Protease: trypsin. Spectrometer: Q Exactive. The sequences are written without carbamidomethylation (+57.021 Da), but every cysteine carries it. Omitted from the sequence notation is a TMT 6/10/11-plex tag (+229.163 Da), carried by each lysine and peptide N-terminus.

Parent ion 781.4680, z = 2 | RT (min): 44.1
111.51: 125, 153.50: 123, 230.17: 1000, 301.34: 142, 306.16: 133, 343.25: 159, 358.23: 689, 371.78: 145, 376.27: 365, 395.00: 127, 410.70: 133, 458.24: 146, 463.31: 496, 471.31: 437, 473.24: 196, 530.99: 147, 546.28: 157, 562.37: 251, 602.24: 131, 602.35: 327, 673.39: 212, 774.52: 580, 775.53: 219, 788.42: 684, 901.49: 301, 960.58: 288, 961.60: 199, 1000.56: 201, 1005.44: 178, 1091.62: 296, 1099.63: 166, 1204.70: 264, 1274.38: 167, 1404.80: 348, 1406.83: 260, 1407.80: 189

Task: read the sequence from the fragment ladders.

Precursor m/z = 781.4680, charge = 2+, neutral mass = 1560.921 Da.

y series | from C-terminus | start H2O + H+ (19.018):
y1 376.27: +357.25 = K(+229.16)
y2 463.31: +87.04 = S
y3 562.37: +99.06 = V
y5 774.52: +212.15 = a gap that may be L/I + V (this step gives no order)
y 960.58: +186.06 = a gap that may be W, or A + D, or E + G (this step gives no order)
y 1091.62: +131.04 = M
y 1204.70: +113.08 = L/I
Last y -> MH+ (whole peptide): 357.23 = Q with the terminal +229.16

For the b series, read from the N-terminus and start from a proton (1.007):
b1 358.23: +357.22 = Q with the terminal +229.16
b2 471.31: +113.08 = L/I
b3 602.35: +131.04 = M
b4 673.39: +71.04 = A
b5 788.42: +115.03 = D
b6 901.49: +113.07 = L/I
b7 1000.56: +99.07 = V
b8 1099.63: +99.07 = V
From: last b ion; to: whole peptide (MH+ - H2O); difference: 444.29 = a gap that may be K(+229.16) + S (this step gives no order)

The matched sequence, QLMADLVVSK, has a theoretical mass of 1560.931 Da. Note that the steps do not separate L from I.

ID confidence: almost certain, 99%
Peak annotations:
| m/z | ion |
|---|---|
| 230.17 | whole tag |
| 358.23 | b1 |
| 376.27 | y1 |
| 463.31 | y2 |
| 471.31 | b2 |
| 562.37 | y3 |
| 602.35 | b3 |
| 673.39 | b4 |
| 774.52 | y5 |
| 788.42 | b5 |
| 901.49 | b6 |
| 960.58 | y7 |
| 1000.56 | b7 |
| 1091.62 | y8 |
| 1099.63 | b8 |
| 1204.70 | y9 |